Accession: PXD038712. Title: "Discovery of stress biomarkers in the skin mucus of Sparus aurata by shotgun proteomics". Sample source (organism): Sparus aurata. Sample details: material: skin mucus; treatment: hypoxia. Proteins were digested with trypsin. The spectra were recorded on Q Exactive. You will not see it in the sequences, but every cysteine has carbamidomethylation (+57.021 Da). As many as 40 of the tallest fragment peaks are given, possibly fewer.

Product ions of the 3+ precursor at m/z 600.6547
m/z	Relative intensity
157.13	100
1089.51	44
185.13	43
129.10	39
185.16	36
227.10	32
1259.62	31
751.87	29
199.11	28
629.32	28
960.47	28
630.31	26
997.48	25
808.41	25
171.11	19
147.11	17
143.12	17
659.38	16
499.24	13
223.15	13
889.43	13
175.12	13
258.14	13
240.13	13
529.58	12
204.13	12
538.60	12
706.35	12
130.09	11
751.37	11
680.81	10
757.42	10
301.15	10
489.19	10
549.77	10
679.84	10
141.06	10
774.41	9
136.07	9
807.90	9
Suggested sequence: AILGSVGIEADDERLNK (prob. 99%)
Modifications: none
Formula: C76H130N22O28
Precursor mass error: -0.1 ppm
Share of listed intensity explained: 62%
Bond coverage: 10 of 16
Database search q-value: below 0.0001
Organism: Sparus aurata
Neutral mass: 1798.942 Da
Assignments: 147.11 [y1] | 659.38 [y5] | 774.41 [y6] | 889.43 [y7] | 960.47 [y8] | 1089.51 [y9] | 1259.62 [y11] | 630.31 [y11^2] | 679.84 [y12^2] | 751.87 [y14^2] | 808.41 [y15^2] | 185.13 [b2] | 129.10 [y1-18] | 130.09 [y1-17] | 157.13 [a2] | 143.12 [int(LG-28)] | 171.11 [int(LG)] | 240.13 [int(LGS-18)] | 258.14 [int(LGS)] | 301.15 [int(GSVG)]